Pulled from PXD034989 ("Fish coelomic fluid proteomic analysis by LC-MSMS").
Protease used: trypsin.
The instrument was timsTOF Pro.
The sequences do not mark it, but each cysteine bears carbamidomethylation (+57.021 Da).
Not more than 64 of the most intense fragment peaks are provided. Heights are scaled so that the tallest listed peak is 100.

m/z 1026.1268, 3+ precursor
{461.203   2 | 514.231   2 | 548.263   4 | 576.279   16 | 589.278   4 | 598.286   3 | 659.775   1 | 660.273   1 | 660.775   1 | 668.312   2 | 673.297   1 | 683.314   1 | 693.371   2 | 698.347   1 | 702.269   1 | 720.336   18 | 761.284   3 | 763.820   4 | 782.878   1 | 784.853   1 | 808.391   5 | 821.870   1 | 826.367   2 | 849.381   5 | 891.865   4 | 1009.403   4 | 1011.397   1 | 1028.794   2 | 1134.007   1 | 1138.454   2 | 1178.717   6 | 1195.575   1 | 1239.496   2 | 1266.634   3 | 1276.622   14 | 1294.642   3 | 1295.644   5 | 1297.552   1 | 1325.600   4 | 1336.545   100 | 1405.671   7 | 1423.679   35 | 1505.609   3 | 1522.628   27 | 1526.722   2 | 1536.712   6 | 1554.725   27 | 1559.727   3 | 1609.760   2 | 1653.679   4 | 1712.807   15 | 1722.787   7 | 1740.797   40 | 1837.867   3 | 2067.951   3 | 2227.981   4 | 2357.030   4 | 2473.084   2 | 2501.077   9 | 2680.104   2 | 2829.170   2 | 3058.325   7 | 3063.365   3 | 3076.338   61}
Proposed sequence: YRYPLDSQATVEMWPTECEGSPACTK (very strong, 99%)
Modifications: only the fixed ones | Elemental formula: C132H198N34O45S3 | Share of listed intensity explained: 88% | Bond coverage: 15 of 25 | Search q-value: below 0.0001 | Precursor neutral mass: 3075.359 Da | Residues whose order the peaks leave open: Y1-Y3, P4-L5, S7-T10, G20-S21, P22-C24, T25-K26
Ion assignments: y5 = 576.279, y7 = 720.336, y8 = 849.381, y9 = 1009.403, y10 = 1138.454, y11 = 1239.496, y12 = 1336.545, y13 = 1522.628, y14 = 1653.679, y15(2+) = 891.865, y23(2+) = 1297.552, b5 = 693.371, b6 = 808.391, b10 = 1195.575, b10(2+) = 598.286, b11 = 1294.642, b12 = 1423.679, b13 = 1554.725, b14 = 1740.797, b15 = 1837.867, b17 = 2067.951, b18 = 2227.981, b19 = 2357.030, b21 = 2501.077, b24 = 2829.170, y12-H2O(2+) = 659.775, y12-NH3(2+) = 660.273, y13-NH3 = 1505.609, b10-H2O(2+) = 589.278, b11-H2O = 1276.622, b12-H2O = 1405.671, b13-H2O = 1536.712, b14-H2O = 1722.787, a13 = 1526.722, a14 = 1712.807, a21 = 2473.084, prec = 3076.338, int. TVEM = 461.203, int. WPTE = 514.231, y12-NH3(2+) isotope = 660.775